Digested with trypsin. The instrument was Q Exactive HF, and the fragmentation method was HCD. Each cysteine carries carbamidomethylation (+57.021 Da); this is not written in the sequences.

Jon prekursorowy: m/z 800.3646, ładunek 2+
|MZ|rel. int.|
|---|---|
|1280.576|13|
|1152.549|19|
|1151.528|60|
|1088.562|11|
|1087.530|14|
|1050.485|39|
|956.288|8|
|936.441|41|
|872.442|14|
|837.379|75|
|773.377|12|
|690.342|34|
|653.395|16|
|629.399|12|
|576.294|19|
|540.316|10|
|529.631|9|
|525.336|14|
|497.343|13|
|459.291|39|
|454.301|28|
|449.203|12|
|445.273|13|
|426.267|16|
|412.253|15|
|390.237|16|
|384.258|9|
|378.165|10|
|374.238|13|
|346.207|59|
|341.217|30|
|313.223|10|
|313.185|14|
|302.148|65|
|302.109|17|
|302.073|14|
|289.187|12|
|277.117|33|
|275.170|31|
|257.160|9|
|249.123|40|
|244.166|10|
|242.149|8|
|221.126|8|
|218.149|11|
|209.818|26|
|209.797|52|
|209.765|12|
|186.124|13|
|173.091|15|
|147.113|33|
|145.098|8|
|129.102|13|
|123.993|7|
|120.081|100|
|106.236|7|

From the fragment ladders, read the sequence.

At charge 2+, a precursor m/z of 800.3646 gives a neutral mass of 1598.715 Da.

y-ion ladder, read starting at the C-terminus, from H2O plus a proton (19.018):
y1 147.113: +128.095 = K
y2 218.149: +71.036 = A
y3 289.187: +71.038 = A
y4 390.237: +101.050 = T
y6 576.294: +186.057 = possibly A + D, or E + G (order not shown)
y7 690.342: +114.048 = N
y8 837.379: +147.037 = M(+15.99)
y9 936.441: +99.062 = V
y10 1050.485: +114.044 = N
y11 1151.528: +101.043 = T
y12 1280.576: +129.048 = E
Last y ion to MH+: 319.15 = possibly R + Y (order not shown)

b series from the N-terminal end, starting value H+ (1.007):
b2 173.091: +172.084 = possibly A + T (order not shown)
b4 449.203: +276.112 = possibly E + F (order not shown)

From b 173.091, y 1280.576 and the neutral mass: 147.06 = F

That gives <gap 172.084>FETNVM(+15.99)N<gap 186.057>TAAK; these steps do not settle the rest.

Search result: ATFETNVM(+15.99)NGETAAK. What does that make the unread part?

172.084 Da is AT, whose residues add up to 172.085.
186.057 Da is GE, whose residues add up to 186.064.
Calculated mass 1598.725 Da; observed 1598.715 Da.

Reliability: 90%
Peak labels: y1 147.113; y2 218.149; y3 289.187; y4 390.237; y6 576.294; y7 690.342; y8 837.379; y9 936.441; y10 1050.485; y11 1151.528; y12 1280.576; b2 173.091; b4 449.203; y1-H2O 129.102; y8-CH4SO 773.377; y9-CH4SO 872.442; y11-CH4SO 1087.530; b3-H2O 302.148; a2 145.098; int(TF-CO) 221.126; int(TF) 249.123; int(FE) 277.117; int(TFE) 378.165; Imm-F 120.081